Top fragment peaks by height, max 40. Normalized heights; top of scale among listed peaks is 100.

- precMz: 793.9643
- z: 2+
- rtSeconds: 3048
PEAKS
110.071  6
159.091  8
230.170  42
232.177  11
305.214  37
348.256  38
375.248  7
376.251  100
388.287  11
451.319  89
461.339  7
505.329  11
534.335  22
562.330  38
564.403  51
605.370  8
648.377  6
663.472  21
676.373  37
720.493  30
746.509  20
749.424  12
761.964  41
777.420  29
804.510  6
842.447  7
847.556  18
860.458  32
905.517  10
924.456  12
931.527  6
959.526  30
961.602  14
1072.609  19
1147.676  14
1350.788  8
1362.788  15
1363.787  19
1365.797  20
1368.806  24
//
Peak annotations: {"451.319": "y1 +K(tmtpro)", "564.403": "y2 +L", "663.472": "y3 +V", "376.251": "b1 +(tmtpro)-A", "562.330": "b2 +W", "676.373": "b3 +N", "777.420": "b4 +T", "924.456": "b5 +M(ox)", "746.509": "y4-CH4SO", "847.556": "y5-CH4SO", "961.602": "y6-CH4SO", "1147.676": "y7-CH4SO", "860.458": "b5-CH4SO", "959.526": "b6-CH4SO", "1072.609": "b7-CH4SO", "348.256": "a1", "534.335": "a2", "648.377": "a3", "749.424": "a4", "761.964": "precursor-CH4SO²⁺", "159.091": "imm(W)", "305.214": "cleaved tag"}
Sequences that fit:
1. (tmtpro)-AWNTM(ox)VLK(tmtpro) (confidence 99%)
Modifications: a TMTpro tag on the N-terminus, oxidation on M5 and a TMTpro tag on K8; Elemental formula: C60[13C]14H121N13[15N]4O18S; Precursor error: -0.4 ppm; Matched intensity: 73%; Cleavages seen: 7 of 7; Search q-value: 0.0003; Protein's organism: Homo sapiens

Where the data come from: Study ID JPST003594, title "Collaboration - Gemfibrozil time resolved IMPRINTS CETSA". The origin of the sample is Homo sapiens. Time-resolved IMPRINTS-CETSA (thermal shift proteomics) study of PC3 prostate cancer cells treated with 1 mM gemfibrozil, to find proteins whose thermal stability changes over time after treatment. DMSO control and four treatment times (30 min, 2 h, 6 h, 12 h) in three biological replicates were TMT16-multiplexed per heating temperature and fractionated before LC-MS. Experimental condition: strain: PC3; fraction: 18. Protein cleavage by trypsin. For these measurements the instrument was Q Exactive and fragmentation was done by HCD.